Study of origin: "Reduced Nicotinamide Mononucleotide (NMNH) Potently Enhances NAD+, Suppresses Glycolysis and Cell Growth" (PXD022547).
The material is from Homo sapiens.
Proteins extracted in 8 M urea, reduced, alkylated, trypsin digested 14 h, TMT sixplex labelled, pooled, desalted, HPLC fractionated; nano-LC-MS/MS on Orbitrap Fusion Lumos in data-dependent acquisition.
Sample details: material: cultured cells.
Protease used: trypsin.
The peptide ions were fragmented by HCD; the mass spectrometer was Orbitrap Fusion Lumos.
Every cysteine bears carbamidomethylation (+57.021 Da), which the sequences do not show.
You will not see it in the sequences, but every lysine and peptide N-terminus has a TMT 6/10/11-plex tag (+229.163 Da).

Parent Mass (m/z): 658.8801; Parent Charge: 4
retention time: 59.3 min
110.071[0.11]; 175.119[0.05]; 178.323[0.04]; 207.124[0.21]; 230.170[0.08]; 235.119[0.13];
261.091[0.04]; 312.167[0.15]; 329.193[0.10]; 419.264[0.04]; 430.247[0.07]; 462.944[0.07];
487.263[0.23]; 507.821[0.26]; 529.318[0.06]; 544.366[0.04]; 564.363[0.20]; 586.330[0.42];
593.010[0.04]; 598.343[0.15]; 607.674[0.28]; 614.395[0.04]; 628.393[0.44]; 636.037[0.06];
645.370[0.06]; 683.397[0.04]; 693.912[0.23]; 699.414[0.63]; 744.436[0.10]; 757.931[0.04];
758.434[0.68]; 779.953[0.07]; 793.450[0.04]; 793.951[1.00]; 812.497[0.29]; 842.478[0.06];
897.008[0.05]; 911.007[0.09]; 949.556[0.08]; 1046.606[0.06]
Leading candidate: AEVQKLQMEAPHIIVGTPGR
Estimated confidence: 99%
Matched intensity: 88%
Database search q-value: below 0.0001
From protein: Eukaryotic initiation factor 4A-I (EIF4A1, P60842)
Position in protein: 142-161
Taxon: Homo sapiens
Neutral mass: 2631.491 Da
Assigned peaks: 110.071 = imm. H | 175.119 = y1 | 207.124 = internal PH-CO | 230.170 = tag ion | 235.119 = internal PH | 261.091 = internal ME | 312.167 = y3-NH3 | 329.193 = y3 | 430.247 = b2 | 487.263 = y5 | 507.821 = b5(2+) | 529.318 = b3 | 564.363 = b6(2+) | 586.330 = y6 | 607.674 = b12(3+) | 628.393 = b7(2+) | 645.370 = b13(3+) | 693.912 = b8(2+) | 699.414 = y7 | 758.434 = b9(2+) | 793.951 = b10(2+) | 812.497 = y8 | 842.478 = b11(2+) | 911.007 = b12(2+) | 949.556 = y9 | 1046.606 = y10